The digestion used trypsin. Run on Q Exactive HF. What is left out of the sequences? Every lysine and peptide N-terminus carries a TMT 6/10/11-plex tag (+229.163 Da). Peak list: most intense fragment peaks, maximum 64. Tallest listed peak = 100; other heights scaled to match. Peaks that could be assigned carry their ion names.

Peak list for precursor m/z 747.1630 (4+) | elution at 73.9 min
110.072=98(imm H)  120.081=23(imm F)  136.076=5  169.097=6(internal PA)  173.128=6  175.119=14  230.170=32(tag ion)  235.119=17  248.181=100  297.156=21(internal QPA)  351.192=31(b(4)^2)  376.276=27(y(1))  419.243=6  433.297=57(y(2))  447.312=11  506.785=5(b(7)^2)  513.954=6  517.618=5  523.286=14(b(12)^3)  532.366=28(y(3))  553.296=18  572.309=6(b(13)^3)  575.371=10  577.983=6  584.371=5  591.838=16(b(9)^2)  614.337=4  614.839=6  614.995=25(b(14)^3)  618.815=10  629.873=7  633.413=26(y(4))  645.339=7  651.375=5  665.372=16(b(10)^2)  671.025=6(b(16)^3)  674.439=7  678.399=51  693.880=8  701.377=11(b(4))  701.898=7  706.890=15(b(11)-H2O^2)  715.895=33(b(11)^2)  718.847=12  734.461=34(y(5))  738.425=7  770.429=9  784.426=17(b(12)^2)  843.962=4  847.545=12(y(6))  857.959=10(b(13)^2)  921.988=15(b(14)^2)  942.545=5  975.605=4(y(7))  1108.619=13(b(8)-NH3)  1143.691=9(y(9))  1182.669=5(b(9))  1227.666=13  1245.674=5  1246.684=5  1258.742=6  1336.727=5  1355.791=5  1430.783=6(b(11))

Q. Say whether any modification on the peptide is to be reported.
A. Negative.

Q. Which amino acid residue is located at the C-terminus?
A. It is lysine (K).

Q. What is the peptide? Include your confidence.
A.
1. ERADLPTLGFTHFQPAQLTTVGK (near certain, 99%)

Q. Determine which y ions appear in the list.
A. y1, y2, y3, y4, y5, y6, y7 and y9.

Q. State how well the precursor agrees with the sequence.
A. The computed m/z is 747.1695; the error is therefore -8.7 ppm.

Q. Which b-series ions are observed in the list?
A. b4, b7, b9, b10, b11, b12, b13, b14 and b16.

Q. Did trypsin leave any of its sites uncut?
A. 1, on the C-terminal side of R2.